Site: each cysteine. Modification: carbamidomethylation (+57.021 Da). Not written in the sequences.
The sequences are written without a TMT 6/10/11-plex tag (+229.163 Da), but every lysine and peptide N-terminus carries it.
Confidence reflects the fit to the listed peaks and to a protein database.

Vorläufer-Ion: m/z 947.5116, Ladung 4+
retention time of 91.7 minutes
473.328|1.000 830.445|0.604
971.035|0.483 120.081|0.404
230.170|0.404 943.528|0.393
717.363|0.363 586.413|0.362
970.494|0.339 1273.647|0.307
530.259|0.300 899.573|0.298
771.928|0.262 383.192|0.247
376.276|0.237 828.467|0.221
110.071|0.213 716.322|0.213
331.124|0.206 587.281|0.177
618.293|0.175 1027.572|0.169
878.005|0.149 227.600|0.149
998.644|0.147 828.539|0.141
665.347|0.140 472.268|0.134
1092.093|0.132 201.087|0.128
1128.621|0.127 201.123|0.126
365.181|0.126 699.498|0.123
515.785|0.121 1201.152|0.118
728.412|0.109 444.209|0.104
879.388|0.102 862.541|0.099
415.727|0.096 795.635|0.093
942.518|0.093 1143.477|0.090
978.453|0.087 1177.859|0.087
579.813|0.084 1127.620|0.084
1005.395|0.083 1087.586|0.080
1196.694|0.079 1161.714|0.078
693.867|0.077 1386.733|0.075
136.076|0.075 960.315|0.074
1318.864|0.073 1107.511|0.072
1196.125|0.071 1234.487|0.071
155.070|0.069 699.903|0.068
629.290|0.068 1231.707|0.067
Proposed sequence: ESGDVLLSGADIFAELGEVISGAKPAHCEK
Confidence in the match: high, 99%
Modifications: only the fixed ones; Precursor mass error: +1.4 ppm; Matched intensity: 53%; Cleavages seen: 20 of 29; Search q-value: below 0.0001; Protein: Ketimine reductase mu-crystallin (Crym, O54983); Protein positions: 256-285; Protein's organism: Mus musculus; Observed mass: 3786.017 Da; Order not fixed by the main ion series: E1-D4, S8-G9, A10-D11, A23-K24, P25-H27, C28-E29
Fragment ions:
110.071  imm H
120.081  imm F
201.087  int. AE
201.123  int. LS
230.170  tag ion
331.124  int. SGAD
376.276  y1
618.293  b4
665.347  y3
699.903  y8++
717.363  b5
728.412  y9++
771.928  y10++
828.467  y11++
830.445  b6
878.005  y12++
942.518  y13++
943.528  b7
970.494  y6
971.035  y14++
1027.572  y15++
1087.586  b9
1092.093  y16++
1127.620  y17++
1201.152  y18++
1273.647  b11
1386.733  b12

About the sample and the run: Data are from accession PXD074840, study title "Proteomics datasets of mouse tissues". Sample origin: Mus musculus. Sample conditions: strain: C57BL/6N; sex: male and female mixed in TMT set. Proteins were proteolysed with trypsin. Spectra were recorded on Orbitrap Exploris 240 using HCD fragmentation.